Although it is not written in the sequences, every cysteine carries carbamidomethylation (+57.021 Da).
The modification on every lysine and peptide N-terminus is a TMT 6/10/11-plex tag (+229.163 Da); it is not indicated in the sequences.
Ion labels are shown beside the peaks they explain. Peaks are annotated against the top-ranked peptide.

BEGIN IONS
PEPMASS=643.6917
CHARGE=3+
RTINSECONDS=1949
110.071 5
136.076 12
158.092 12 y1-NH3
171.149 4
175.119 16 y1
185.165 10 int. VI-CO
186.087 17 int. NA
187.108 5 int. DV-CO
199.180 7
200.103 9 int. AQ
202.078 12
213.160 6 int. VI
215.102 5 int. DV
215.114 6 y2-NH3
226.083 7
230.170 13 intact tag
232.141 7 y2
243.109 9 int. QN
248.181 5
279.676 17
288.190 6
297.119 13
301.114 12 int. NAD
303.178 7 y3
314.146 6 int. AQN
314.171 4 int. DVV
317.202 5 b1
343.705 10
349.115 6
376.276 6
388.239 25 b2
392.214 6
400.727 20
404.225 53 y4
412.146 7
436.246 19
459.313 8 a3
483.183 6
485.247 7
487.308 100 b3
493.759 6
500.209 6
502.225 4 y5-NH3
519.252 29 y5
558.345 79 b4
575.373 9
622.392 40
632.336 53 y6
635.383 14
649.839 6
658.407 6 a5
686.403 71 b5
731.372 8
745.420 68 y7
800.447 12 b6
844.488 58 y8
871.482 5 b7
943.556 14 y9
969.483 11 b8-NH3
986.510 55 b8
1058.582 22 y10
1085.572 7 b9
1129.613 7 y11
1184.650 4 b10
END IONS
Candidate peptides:
  SAVAQNADVVIIDTAGR (prob. 99%)
Modifications: only the fixed ones
Chemical formula: C79[13C]4H142N23[15N]O28
Theoretical neutral mass: 1928.0530 Da
Mass error: +0.1 ppm
Matched intensity: 76%
Bonds covered: 16 of 16
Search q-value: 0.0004
Stretches of unproven order: none

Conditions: The origin of the sample is Chryseobacterium sp. P567. Sample conditions: strain: WX1; material: cells; time: 24 h; medium: doxycycline degradation medium. The proteins underwent trypsin digestion. How were the spectra acquired? On Orbitrap Exploris 480, using HCD.